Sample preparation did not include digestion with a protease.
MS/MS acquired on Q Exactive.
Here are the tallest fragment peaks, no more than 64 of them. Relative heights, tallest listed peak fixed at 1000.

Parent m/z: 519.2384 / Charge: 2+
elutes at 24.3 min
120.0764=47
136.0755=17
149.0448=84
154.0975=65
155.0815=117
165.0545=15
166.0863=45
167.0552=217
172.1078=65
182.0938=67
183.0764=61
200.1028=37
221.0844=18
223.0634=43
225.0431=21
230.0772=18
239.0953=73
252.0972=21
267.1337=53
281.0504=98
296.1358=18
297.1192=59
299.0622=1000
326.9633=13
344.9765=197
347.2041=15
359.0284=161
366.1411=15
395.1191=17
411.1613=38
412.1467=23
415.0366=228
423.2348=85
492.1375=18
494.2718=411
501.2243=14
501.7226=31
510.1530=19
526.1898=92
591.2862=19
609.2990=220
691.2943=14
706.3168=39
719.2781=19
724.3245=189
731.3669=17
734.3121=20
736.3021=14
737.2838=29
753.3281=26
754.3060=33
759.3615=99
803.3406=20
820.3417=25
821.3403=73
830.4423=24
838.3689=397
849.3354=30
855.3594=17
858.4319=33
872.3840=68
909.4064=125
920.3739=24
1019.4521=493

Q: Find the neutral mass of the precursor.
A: 1036.462 Da, the result of (m/z minus 1.00728) times 2.

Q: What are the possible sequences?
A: QANDDARTF
ID confidence: 99%

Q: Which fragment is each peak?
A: 166.09 -> y1, 172.11 -> a2, 182.09 -> b2-H2O, 183.08 -> b2-NH3, 200.10 -> b2, 267.13 -> y2, 296.14 -> b3-H2O, 297.12 -> b3-NH3, 411.16 -> b4-H2O, 412.15 -> b4-NH3, 423.23 -> y3, 494.27 -> y4, 526.19 -> b5-H2O, 591.29 -> y5-H2O, 609.30 -> y5, 706.32 -> y6-H2O, 724.32 -> y6, 753.33 -> b7-H2O, 754.31 -> b7-NH3, 821.34 -> y7-NH3, 838.37 -> y7, 855.36 -> b8-NH3, 872.38 -> b8, 909.41 -> y8

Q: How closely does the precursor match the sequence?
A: Taking 519.2360 as the calculated m/z, the error equals +4.7 ppm.

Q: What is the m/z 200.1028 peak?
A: It is b2 at m/z 200.1028: the first 2 residues (QA), charge 1+.

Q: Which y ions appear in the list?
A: y1, y2, y3, y4, y5, y6, y7 and y8.